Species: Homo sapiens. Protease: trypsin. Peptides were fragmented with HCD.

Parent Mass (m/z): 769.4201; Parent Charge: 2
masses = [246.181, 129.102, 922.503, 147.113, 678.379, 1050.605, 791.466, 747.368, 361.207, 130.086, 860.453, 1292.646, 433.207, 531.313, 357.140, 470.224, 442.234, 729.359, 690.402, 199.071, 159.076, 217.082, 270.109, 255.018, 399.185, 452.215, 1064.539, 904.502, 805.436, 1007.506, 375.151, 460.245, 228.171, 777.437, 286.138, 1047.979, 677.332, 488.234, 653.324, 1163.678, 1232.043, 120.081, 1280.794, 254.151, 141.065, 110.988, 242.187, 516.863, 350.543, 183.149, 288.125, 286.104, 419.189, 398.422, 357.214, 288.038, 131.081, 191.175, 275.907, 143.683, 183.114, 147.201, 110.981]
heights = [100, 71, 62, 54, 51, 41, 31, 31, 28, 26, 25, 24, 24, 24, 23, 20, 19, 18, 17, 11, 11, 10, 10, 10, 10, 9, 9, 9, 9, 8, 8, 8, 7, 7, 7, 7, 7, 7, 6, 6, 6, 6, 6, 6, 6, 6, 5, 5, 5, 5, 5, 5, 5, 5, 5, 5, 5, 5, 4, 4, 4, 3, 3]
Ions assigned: imm(F) (120.081), y1-H2O (129.102), y1-NH3 (130.086), a2 (131.081), b2-H2O (141.065), y1 (147.113), b2 (159.076), int SE-H2O (199.071), int SE (217.082), y2-H2O (228.171), int LK (242.187), y2 (246.181), b3-H2O (270.109), int GID (286.138), b4-H2O (357.140), y3 (361.207), b4 (375.151), int FGID (433.207), b5-H2O (470.224), b5 (488.234), y5 (531.313), y6 (678.379), b7-H2O (729.359), b7 (747.368), y7 (791.466), b8 (860.453), y8-H2O (904.502), y8 (922.503), y9 (1050.605), b10 (1064.539), y10 (1163.678), b12 (1292.646)
Best hit: ASESLKMIFGIDVK (0.99)
Cleavages seen: 11 of 13
Source protein: Melanoma-associated antigen 4 (MAGEA4, P43358)
Observed mass: 1536.826 Da
Order not fixed by the main ion series: A1-S2, E3-S4